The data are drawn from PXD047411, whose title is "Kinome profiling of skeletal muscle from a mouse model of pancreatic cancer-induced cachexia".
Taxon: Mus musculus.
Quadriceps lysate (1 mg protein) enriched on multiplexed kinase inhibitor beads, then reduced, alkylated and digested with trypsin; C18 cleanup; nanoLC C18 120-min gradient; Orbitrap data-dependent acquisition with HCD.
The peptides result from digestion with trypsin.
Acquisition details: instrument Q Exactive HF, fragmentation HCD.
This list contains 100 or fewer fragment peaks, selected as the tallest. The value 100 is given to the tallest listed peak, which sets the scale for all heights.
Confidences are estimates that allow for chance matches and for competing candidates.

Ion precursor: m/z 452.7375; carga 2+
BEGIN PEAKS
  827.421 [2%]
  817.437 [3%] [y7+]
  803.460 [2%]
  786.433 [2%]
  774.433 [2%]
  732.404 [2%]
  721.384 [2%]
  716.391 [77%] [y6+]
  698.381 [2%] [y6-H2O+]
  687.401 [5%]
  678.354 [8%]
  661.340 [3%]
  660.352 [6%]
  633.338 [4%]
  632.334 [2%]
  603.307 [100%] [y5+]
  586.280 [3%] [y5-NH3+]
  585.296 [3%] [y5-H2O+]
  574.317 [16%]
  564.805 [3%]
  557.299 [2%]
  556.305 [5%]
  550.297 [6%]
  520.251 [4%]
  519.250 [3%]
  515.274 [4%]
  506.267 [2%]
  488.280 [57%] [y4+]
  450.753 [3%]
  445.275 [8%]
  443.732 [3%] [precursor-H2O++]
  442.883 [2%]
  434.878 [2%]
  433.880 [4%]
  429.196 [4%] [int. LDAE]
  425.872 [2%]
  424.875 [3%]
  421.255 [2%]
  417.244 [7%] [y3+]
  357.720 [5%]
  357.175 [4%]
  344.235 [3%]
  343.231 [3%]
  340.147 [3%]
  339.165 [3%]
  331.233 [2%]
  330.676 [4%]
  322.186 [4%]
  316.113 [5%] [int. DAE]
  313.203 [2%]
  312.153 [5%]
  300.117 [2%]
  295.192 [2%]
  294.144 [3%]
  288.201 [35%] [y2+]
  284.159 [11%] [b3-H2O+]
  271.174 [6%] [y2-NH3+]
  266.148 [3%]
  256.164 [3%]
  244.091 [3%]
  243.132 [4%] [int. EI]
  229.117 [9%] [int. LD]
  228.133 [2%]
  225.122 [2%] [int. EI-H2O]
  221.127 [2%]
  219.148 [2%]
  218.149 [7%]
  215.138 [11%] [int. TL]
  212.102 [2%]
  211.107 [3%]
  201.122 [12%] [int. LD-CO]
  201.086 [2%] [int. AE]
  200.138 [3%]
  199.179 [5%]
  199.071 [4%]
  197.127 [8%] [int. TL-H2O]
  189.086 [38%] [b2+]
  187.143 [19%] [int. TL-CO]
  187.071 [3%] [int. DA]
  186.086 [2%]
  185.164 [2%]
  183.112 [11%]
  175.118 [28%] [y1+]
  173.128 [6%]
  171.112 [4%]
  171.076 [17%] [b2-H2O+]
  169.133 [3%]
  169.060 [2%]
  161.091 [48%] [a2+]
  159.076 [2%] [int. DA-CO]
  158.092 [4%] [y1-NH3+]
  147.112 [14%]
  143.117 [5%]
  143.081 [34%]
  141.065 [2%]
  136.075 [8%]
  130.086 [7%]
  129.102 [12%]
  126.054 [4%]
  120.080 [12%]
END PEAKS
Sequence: STLDAEIR
Confidence: 0.99
Elemental formula: C37H65N11O15
Monoisotopic mass: 903.4662 Da
Explained intensity: 62%
Bonds covered: 7 of 7
Neutral mass: 903.460 Da